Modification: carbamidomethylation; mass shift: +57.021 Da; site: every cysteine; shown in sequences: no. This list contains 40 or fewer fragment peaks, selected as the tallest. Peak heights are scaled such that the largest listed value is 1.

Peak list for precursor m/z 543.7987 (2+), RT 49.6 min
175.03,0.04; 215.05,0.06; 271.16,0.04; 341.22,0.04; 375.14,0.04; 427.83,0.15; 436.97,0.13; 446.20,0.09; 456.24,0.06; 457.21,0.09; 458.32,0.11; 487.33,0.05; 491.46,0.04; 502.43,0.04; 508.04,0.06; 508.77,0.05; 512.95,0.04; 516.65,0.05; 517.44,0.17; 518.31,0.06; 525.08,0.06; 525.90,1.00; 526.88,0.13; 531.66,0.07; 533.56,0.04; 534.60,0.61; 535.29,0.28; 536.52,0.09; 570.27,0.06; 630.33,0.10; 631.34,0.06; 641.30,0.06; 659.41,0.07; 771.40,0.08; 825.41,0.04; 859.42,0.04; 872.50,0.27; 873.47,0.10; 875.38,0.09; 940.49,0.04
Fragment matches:
175.03: y_1
375.14: y_3
446.20: y_4
457.21: b_6
517.44: y_5
518.31: y_5 isotope
534.60: parent-H2O^2
570.27: b_7
630.33: y_6
631.34: y_6 isotope
641.30: b_8
825.41: b_10
Candidates, best first:
  GDAGGVLAAISR [0.99]
Modifications: none; Elemental formula: C45H79N15O16; Cleavages seen: 6 of 11; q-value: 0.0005; Observed mass: 1085.583 Da; Stretches of unproven order: G1-V6

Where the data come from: Protein cleavage by trypsin. Acquired with CID fragmentation. Expect fragment mass errors of up to 0.5 m/z.